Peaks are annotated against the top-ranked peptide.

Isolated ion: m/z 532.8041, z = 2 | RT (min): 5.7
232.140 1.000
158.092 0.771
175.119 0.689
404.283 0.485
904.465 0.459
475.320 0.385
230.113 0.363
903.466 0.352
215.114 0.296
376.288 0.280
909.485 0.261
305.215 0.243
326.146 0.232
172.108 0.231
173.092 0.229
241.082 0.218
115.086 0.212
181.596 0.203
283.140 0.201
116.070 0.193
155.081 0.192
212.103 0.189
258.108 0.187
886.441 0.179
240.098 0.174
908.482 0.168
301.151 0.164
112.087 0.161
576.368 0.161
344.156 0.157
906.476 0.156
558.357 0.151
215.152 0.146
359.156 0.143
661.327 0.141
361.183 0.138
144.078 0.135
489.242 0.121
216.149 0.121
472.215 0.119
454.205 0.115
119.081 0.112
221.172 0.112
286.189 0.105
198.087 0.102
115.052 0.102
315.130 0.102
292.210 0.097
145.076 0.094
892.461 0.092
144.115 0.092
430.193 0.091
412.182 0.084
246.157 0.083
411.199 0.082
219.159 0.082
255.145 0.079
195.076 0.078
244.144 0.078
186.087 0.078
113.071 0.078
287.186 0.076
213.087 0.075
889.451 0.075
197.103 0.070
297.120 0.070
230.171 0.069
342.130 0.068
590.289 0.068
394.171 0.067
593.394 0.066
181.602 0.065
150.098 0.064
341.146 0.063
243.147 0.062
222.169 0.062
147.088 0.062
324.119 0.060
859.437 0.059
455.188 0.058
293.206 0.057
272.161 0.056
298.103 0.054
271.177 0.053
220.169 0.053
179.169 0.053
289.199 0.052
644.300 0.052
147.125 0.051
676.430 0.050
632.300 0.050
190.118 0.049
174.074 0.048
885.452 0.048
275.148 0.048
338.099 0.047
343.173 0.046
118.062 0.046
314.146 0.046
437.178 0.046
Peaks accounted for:
mz,ion
175.119,y1 +R
232.140,y2 +G
361.183,y3 +E
489.242,y4 +Q
590.289,y5 +T
661.327,y6 +A
404.283,b1 +[+304.2071]-V
475.320,b2 +A
576.368,b3 +T
158.092,y1-NH3
215.114,y2-NH3
343.173,y3-H2O
344.156,y3-NH3
472.215,y4-NH3
644.300,y6-NH3
558.357,b3-H2O
376.288,a1
283.140,int(ATQ-H2O)
297.120,int(QEG-H2O)
301.151,int(ATQ)
315.130,int(QEG)
341.146,int(TQE-H2O)
359.156,int(TQE)
430.193,int(ATQE)
112.087,R-NH3 immonium
305.215,whole tag
Ranking:
#1 [+304.2071]-VATQEGR, 99%
Elemental formula: C38[13C]7H78N12[15N]2O15; Precursor mass error: -1.0 ppm; Matched intensity: 43%; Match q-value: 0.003; From protein: Solute carrier organic anion transporter family member 1A1 (Slco1a1, Q9QXZ6); Measured neutral mass: 1063.594 Da; Order not shown by the fragments: none

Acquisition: Sampled organism(s): Mus musculus. Recorded for this sample: material: liver; mixed channels: liver from 8 mouse strains (129S1/SvImJ, A/J, C57BL/6J, CAST/EiJ, NOD/ShiLtJ, NZO/HlLtJ, PWK/PhJ, WSB/EiJ). Protease: trypsin. Fragmentation: HCD; instrument: Orbitrap Eclipse.